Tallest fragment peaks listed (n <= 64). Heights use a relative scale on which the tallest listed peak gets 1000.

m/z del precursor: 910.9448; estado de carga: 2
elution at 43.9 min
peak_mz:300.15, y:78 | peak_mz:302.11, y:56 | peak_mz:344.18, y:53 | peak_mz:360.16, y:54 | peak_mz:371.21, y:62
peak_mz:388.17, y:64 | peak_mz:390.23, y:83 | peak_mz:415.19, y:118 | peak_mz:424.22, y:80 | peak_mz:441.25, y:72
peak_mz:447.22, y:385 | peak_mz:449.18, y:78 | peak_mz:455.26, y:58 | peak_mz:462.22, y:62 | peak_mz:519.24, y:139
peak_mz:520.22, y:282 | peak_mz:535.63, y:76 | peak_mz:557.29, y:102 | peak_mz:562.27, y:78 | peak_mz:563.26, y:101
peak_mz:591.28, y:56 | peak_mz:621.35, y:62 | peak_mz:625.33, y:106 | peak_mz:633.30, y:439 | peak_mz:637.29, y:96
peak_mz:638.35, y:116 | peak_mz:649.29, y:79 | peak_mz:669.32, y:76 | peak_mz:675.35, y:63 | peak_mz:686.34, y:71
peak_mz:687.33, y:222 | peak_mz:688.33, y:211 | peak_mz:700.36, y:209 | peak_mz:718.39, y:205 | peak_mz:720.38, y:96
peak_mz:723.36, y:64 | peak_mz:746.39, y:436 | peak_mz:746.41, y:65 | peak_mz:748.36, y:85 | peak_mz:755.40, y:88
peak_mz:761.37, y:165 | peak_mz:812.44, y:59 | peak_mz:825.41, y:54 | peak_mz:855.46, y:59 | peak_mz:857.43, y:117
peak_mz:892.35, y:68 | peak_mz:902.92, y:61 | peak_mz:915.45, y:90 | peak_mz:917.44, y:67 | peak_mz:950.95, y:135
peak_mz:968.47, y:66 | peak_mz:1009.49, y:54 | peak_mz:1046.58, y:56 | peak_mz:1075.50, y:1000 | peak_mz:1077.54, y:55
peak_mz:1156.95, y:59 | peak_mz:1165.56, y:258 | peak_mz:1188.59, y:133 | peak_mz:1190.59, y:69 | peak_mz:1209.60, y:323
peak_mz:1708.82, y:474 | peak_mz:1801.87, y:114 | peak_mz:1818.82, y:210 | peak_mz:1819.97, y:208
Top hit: FAIDWLYGPAPAGADEK
How sure: very likely, 90%
Calculated monoisotopic mass: 1819.8781 Da
Precursor mass error: -1.7 ppm
Share of listed intensity explained: 36%
Cleavages seen: 6 of 16
From protein: Zinc-dependent metalloprotease, MMP subfamily 2 (CCNA_03467, A0A0H3CF07)
Residues the ladder does not order: F1-D4, Y7-A10, P11-A12, A14-K17
Fragment assignments:
300.15,internal AID
447.22,b4
462.22,y4
519.24,y5
633.30,b5
669.32,y7-18
687.33,y7
718.39,a6
746.39,b6
1075.50,y11
1188.59,y12

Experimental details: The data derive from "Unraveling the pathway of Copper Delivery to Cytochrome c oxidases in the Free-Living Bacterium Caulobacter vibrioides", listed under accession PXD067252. Source species: Caulobacter vibrioides NA1000. Proteins were digested with trypsin. Spectra were acquired on timsTOF Pro.